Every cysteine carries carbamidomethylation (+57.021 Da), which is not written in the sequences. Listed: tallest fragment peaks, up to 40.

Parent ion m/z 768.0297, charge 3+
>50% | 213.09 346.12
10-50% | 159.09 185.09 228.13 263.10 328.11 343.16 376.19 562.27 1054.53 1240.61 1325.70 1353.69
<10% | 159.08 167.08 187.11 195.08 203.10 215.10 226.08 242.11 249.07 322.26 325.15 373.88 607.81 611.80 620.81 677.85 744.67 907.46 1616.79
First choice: TGTTVYRQFWIFDVQNPDD
Assignment confidence: high
Competing matches: -
PTMs: none
Chemical formula: C105H148N26O33
Calculated monoisotopic mass: 2301.0702 Da
Explained intensity: 87%
Bond coverage: 7 of 18
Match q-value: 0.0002
Neutral mass: 2301.067 Da
Residues whose order the peaks leave open: T1-G2, T3-Q8, F12-N16
Annotated peaks:
159.08: b2
159.09: imm W
185.09: int(PD-CO)
187.11: int(DV-CO)
203.10: int(TT)
213.09: int(PD)
215.10: int(DV)
228.13: int(VQ)
242.11: b3-H2O
249.07: y2
263.10: int(FD)
328.11: y3-H2O
343.16: b4-H2O
346.12: y3
376.19: int(IFD)
562.27: int(WIFD)
611.80: b10-H2O++
620.81: b10++
907.46: b8
1054.53: b9
1240.61: b10
1325.70: a11
1353.69: b11

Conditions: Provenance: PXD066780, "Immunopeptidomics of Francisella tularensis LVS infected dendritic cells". The peptides were not produced by a protease digestion step. MS used: Q Exactive.